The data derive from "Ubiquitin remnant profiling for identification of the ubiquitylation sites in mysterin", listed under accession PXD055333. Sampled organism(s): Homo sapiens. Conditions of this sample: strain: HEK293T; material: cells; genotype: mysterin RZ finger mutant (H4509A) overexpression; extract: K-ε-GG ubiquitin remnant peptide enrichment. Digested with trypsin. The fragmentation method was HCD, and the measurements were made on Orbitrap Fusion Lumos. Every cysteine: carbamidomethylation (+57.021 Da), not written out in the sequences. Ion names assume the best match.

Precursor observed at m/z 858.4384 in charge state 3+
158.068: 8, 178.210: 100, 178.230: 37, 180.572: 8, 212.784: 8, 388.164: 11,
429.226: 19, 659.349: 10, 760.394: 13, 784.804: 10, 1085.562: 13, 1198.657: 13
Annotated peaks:
- 659.349: y6
- 760.394: y7
- 429.226: y8²⁺
- 1085.562: y10
- 1198.657: y11
- 388.164: b3
Proposed sequence: LNCFLEQDLK(+114.04)LDIPTGTTPQR
Estimated confidence: 0.90
Competing matches: nothing close
PTMs: a diglycine remnant of ubiquitin on K10; Molecular formula: C111H181N31O37S; Monoisotopic mass: 2572.2955 Da; Precursor error: -0.8 ppm; Share of listed intensity explained: 32%; Bond coverage: 6 of 20; From protein: Kinesin-like protein KIF11 (KIF11, P52732); Residues: 909-929; Observed mass: 2572.293 Da